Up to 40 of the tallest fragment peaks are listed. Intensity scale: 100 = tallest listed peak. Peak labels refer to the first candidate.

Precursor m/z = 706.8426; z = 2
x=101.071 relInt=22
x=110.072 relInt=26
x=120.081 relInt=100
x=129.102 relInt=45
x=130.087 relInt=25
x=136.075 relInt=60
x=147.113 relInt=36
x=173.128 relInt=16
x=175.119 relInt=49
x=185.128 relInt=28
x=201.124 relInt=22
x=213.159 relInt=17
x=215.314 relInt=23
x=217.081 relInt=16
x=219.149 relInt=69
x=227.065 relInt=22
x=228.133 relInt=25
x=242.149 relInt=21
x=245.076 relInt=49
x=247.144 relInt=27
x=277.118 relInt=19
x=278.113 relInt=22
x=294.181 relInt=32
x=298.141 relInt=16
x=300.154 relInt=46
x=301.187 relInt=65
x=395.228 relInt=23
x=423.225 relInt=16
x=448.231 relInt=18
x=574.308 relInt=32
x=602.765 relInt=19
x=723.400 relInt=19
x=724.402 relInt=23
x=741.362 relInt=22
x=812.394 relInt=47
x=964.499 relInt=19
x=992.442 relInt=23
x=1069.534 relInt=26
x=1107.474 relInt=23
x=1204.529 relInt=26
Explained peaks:
| m/z | ion |
|---|---|
| 120.081 | Imm-F |
| 129.102 | y1-H2O+ |
| 130.087 | y1-NH3+ |
| 147.113 | y1+ |
| 217.081 | a2+ |
| 227.065 | b2-H2O+ |
| 242.149 | int GIA |
| 245.076 | b2+ |
| 395.228 | y3+ |
| 741.362 | y6+ |
| 812.394 | y7+ |
| 964.499 | y9-H2O+ |
| 1069.534 | y10+ |
Shortlist: {"EDVSGIASC[+57.0215]VFTK": "very strong"}
Modified residues: carbamidomethylation on C9 | Molecular formula: C60H97N15O22S | Precursor error: +3.8 ppm | Share of listed intensity explained: 37% | Backbone bonds with an ion: 6 of 12 | Source protein: LLGL scribble cell polarity complex component 2 (LLGL2, Q6P1M3) | Location: 893-905 | Stretches of unproven order: E1-D2, S4-I6, S8-V10, F11-T12

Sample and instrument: The sample was sourced from Homo sapiens. The protein sample was treated with trypsin for digestion. MS/MS on Q Exactive HF, fragmentation by HCD.